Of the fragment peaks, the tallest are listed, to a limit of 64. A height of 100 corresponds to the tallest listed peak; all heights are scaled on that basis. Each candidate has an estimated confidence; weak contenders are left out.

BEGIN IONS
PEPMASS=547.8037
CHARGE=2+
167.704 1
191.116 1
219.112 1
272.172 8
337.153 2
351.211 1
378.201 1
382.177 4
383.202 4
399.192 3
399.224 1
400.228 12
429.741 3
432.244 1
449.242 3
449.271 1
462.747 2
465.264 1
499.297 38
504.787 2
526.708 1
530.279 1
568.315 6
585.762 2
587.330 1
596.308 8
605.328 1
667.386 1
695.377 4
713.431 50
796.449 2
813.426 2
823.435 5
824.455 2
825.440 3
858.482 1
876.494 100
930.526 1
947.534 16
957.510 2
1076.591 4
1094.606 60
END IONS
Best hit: FAYK(hib)VQPR (confidence 90%)
Mods: hydroxyisobutyrylation on K4
Chemical formula: C52H79N13O13
Theoretical neutral mass: 1093.5920 Da
Error: +0.7 ppm
Bonds covered: 6 of 7
Taxon: Mus musculus
Observed mass: 1093.593 Da
Marked peaks: y6 = 876.494; precursor = 1094.606; y5 = 713.431; y4 = 499.297; y7 = 947.534; y3 = 400.228; y2 = 272.172; b4 = 596.308; a4 = 568.315; b6 = 823.435; y3-NH3 = 383.202; b3 = 382.177; b5 = 695.377; internal AYK(hib) = 449.242; a5 = 667.386; internal YK(hib)VQ = 605.328; a2 = 191.116; b2 = 219.112; internal YK(hib) = 378.201

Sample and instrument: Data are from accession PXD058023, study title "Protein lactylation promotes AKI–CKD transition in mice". Biological source: Mus musculus. Recorded for this sample: material: kidney. Digestion was done with trypsin. Instrument used: timsTOF Pro. Note that fragments of known charge are reported as if singly charged.